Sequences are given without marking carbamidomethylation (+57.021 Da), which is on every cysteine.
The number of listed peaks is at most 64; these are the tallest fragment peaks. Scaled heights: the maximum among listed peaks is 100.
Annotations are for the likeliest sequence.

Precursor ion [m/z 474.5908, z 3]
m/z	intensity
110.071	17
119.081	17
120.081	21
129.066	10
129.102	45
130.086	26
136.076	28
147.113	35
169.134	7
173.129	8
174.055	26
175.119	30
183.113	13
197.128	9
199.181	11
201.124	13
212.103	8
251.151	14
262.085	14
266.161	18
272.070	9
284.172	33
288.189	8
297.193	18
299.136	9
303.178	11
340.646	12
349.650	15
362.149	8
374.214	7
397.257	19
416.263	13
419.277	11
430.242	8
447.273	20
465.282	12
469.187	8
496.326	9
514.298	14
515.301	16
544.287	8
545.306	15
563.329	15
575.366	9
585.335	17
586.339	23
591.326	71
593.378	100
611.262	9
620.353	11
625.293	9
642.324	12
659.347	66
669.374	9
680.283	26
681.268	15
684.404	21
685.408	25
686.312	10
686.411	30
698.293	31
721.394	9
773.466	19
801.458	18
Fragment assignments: 110.071 H immonium | 129.102 y1-H2O | 130.086 y1-NH3 | 147.113 y1 | 262.085 a2 | 266.161 y2-H2O | 272.070 b2-H2O | 284.172 y2 | 297.193 y5++ | 299.136 PNS internal | 349.650 b6-H2O++ | 397.257 y3 | 447.273 PVLH internal | 496.326 y4 | 593.378 y5 | 611.262 b5-H2O | 698.293 b6-H2O
ID: ECKPNSLPVLHK
How sure: probable
Mods: only the fixed ones
Molecular formula: C62H104N18O18S
Calculated monoisotopic mass: 1420.7497 Da
Explained intensity: 35%
Cleavages seen: 5 of 11
Neutral mass: 1420.751 Da
Stretches of unproven order: E1-L7
Looks chimeric with: TCVAPLER/2 at m/z 473.24, with 175.119 y1 | 514.298 y4 | 585.335 y5 | 642.324 b6 | 684.404 y6

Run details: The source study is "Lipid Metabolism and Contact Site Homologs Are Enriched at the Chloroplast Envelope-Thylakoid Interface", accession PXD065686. The sample was prepared from Lathyrus oleraceus. Conditions of this sample: material: chloroplast membrane fraction; extract: sucrose gradient membrane fraction, in-gel tryptic digest. Protease: trypsin. Data acquired on Orbitrap Eclipse.